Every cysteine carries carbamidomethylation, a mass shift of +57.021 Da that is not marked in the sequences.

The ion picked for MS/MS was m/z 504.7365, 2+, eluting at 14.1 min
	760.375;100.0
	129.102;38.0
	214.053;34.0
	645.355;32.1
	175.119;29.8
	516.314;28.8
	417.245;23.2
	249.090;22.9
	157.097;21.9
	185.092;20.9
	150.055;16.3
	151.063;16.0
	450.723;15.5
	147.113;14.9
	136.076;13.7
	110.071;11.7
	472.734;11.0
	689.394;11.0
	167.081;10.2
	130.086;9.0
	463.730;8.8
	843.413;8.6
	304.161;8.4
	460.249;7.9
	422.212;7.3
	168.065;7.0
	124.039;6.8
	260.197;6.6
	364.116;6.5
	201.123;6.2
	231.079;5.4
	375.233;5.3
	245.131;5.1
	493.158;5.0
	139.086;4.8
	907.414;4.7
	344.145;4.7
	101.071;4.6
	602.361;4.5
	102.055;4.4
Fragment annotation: 760.375 -> y6; 645.355 -> y5; 175.119 -> y1; 516.314 -> y4; 417.245 -> y3; 249.090 -> b2; 185.092 -> b2-CH4SO; 472.734 -> precursor-CH4SO 2+; 843.413 -> y7-CH4SO; 304.161 -> y2; 364.116 -> b3; 231.079 -> b2-H2O; 493.158 -> b4; 907.414 -> y7; 344.145 -> internal-DEV; 102.055 -> Imm-E
Best match: TM[Oxidation]DEVIER
Estimated confidence: 0.99
Modifications: oxidation on M2 | Formula: C40H69N11O17S | Error: -0.9 ppm | Intensity explained: 52% | Backbone bonds with an ion: 7 of 7 | From protein: Retinal dehydrogenase 2 (ALDH1A2, O94788) | Protein positions: 430-437 | Organism: Homo sapiens

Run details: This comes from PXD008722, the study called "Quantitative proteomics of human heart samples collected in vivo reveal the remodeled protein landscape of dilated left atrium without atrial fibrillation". Taxon: Homo sapiens. Recorded for this sample: material: right atrium biopsy; clinical group: mitral valve regurgitation; fraction: 6. The digest was prepared with trypsin. Fragmentation was carried out by HCD, with Q Exactive as the instrument.